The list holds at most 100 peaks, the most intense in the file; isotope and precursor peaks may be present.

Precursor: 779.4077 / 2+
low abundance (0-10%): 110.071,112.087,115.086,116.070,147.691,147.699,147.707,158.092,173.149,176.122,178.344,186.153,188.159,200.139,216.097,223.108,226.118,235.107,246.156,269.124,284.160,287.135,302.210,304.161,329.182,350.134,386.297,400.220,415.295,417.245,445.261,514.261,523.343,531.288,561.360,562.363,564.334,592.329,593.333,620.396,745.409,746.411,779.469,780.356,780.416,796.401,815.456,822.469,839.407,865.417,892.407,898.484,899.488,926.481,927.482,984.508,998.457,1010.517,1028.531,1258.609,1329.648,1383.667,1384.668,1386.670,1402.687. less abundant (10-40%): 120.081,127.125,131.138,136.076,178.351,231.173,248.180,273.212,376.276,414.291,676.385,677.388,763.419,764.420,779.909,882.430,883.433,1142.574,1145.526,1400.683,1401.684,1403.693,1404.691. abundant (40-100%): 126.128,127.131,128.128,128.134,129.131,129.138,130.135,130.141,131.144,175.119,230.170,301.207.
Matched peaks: 230.17 tag ion, 129.13 tag reporter, 129.14 tag reporter, 127.13 tag reporter, 128.13 tag reporter, 175.12 y1, 130.14 tag reporter, 130.14 tag reporter, 128.13 tag reporter, 126.13 tag reporter, 301.21 b1, 131.14 tag reporter, 676.39 b4, 127.13 tag reporter, 883.43 y7 isotope, 882.43 y7, 136.08 imm(Y), 273.21 a1, 677.39 b4 isotope, 131.14 tag reporter, 414.29 b2, 763.42 b5, 231.17 tag ion isotope, 120.08 imm(F), 158.09 y1-NH3, 302.21 b1 isotope, 561.36 b3, 287.14 y2-NH3, 386.30 a2, 926.48 b6, 514.26 y4-NH3, 415.30 b2 isotope, 176.12 y1 isotope, 417.25 y3, 898.48 a6, 745.41 b5-H2O, 112.09 imm(R-NH3), 304.16 y2, 350.13 internal-FDS, 562.36 b3 isotope, 400.22 y3-NH3, 329.18 internal-TNL, 531.29 y4
Possible identities:
  (+229.16)-ALFDSYTNLER	0.99
Mass error: -1.9 ppm
Matched intensity: 72%

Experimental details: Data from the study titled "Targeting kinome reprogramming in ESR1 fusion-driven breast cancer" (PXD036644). The study's record names Homo sapiens and Mus musculus. Recorded for this sample: material: patient-derived xenograft tumor; clinical group: ER-positive breast cancer; fraction: 05. Digestion enzyme: trypsin. Instrument used: LTQ Orbitrap. Fragmentation used: HCD.